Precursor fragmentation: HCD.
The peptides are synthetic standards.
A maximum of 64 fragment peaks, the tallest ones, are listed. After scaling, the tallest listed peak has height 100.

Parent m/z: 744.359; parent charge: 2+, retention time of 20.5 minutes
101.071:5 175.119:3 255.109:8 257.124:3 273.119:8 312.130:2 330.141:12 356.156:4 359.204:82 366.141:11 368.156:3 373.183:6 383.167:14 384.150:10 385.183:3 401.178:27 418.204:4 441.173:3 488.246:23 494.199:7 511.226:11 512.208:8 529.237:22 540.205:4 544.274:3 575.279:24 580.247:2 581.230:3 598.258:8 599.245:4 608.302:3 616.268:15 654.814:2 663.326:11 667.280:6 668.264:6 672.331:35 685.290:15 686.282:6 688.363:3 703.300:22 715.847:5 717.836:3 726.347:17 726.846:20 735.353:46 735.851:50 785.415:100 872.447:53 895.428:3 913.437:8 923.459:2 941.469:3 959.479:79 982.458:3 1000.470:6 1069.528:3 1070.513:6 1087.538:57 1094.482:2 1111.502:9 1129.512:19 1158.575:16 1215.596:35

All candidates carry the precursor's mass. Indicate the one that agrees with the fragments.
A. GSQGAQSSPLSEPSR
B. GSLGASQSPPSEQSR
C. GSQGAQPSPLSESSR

(A)
Matching b and y ions: 24 for A, 3 for B and 14 for C.

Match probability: 99%
Ion assignments: y1 at 175.119, y3 at 359.204, y4 at 488.246, y5 at 575.279, y6 at 688.363, y7 at 785.415, y8 at 872.447, y9 at 959.479, y10 at 1087.538, y10^2+ at 544.274, y11 at 1158.575, y12 at 1215.596, y12^2+ at 608.302, y13^2+ at 672.331, y14^2+ at 715.847, b3 at 273.119, b4 at 330.141, b5 at 401.178, b6 at 529.237, b7 at 616.268, b8 at 703.300, b10 at 913.437, b11 at 1000.470, b12 at 1129.512, y9-H2O at 941.469, y10-H2O at 1069.528, y10-NH3 at 1070.513, y13-H2O^2+ at 663.326, b3-H2O at 255.109, b4-H2O at 312.130, b5-H2O at 383.167, b5-NH3 at 384.150, b6-H2O at 511.226, b6-NH3 at 512.208, b7-H2O at 598.258, b7-NH3 at 599.245, b8-H2O at 685.290, b10-H2O at 895.428, b11-H2O at 982.458, b12-H2O at 1111.502, a5 at 373.183, precursor-H2O^2+ at 735.353, precursor-NH3^2+ at 735.851, int(QGA) at 257.124, int(QGAQ) at 385.183, imm. Q at 101.071